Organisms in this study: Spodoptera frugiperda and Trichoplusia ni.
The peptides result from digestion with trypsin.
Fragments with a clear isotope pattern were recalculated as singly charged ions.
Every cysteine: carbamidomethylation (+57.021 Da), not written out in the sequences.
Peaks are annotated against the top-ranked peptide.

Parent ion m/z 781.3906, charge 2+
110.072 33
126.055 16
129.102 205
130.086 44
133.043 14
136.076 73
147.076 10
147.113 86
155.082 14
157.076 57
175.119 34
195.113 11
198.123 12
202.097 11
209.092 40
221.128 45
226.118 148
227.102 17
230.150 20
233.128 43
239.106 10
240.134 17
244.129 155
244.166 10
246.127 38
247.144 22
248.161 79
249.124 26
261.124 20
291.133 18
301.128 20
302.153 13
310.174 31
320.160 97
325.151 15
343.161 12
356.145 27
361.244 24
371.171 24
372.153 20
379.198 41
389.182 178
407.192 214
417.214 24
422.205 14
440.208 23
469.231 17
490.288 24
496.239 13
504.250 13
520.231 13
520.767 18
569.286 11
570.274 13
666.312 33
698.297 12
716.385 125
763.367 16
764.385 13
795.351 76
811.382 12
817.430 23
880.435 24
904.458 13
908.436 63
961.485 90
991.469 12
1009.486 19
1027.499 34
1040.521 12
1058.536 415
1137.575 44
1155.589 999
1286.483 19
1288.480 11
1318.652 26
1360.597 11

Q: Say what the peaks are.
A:
| m/z | ion |
|---|---|
| 129.102 | y1-H2O |
| 130.086 | y1-NH3 |
| 136.076 | immonium Y |
| 147.113 | y1 |
| 155.082 | int PG |
| 195.113 | int PP |
| 226.118 | b2-H2O |
| 227.102 | b2-NH3 |
| 230.150 | y2-H2O |
| 233.128 | int YP-CO |
| 244.129 | b2 |
| 248.161 | y2 |
| 261.124 | int YP |
| 343.161 | int PGST |
| 356.145 | int PEE |
| 361.244 | y3 |
| 379.198 | a3 |
| 389.182 | b3-H2O |
| 407.192 | b3 |
| 469.231 | int PEEI |
| 490.288 | y4 |
| 504.250 | b4 |
| 520.767 | y10-H2O^2 |
| 570.274 | int PEEIT |
| 716.385 | y6 |
| 817.430 | y7 |
| 904.458 | y8 |
| 961.485 | y9 |
| 1040.521 | y10-H2O |
| 1058.536 | y10 |
| 1137.575 | y11-H2O |
| 1155.589 | y11 |
| 1318.652 | y12 |

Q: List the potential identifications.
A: DKYPPGSTPEEITK
ID confidence: 99%

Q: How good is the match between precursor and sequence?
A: The m/z calculates to 781.3909, so the error is -0.3 ppm.

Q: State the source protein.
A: Protein AAR2 homolog (LOC118268276, A0A9R0D3C8, Spodoptera frugiperda), residues 234 to 247 (not unique: other genes encoding it, 1).